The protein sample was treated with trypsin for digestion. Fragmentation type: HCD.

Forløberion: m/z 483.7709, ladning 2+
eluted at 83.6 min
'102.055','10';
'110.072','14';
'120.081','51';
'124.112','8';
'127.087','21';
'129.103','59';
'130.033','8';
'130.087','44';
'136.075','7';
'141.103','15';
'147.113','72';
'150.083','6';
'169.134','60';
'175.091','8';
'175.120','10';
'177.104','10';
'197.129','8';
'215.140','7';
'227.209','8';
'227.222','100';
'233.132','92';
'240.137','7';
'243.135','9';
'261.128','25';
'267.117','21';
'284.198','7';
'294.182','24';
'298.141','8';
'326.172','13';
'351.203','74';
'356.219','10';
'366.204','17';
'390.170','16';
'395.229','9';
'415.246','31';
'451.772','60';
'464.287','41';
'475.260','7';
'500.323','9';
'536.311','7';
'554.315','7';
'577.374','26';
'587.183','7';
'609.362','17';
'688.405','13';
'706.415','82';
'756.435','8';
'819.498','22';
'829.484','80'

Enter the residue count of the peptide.
Residue count: 8.

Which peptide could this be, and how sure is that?
M[Oxidation]LELLGFK [99%]

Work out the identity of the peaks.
[(102.055, "immonium E"), (120.081, "immonium F"), (129.103, "y1-H2O"), (130.087, "y1-NH3"), (147.113, "y1"), (197.129, "b2-CH4SO"), (215.140, "internal LE-CO"), (233.132, "a2"), (243.135, "internal LE"), (261.128, "b2"), (284.198, "internal LLG"), (294.182, "y2"), (326.172, "b3-CH4SO"), (351.203, "y3"), (356.219, "internal LEL"), (390.170, "b3"), (451.772, "precursor-CH4SO^2+"), (464.287, "y4"), (475.260, "precursor-NH3^2+"), (577.374, "y5"), (609.362, "b6-CH4SO"), (688.405, "y6-H2O"), (706.415, "y6"), (756.435, "b7-CH4SO"), (819.498, "y7")]

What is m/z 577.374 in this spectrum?
That's y5 at m/z 577.374, in other words the last 5 residues (LLGFK), charge 1+.

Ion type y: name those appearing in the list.
y1, y2, y3, y4, y5, y6 and y7.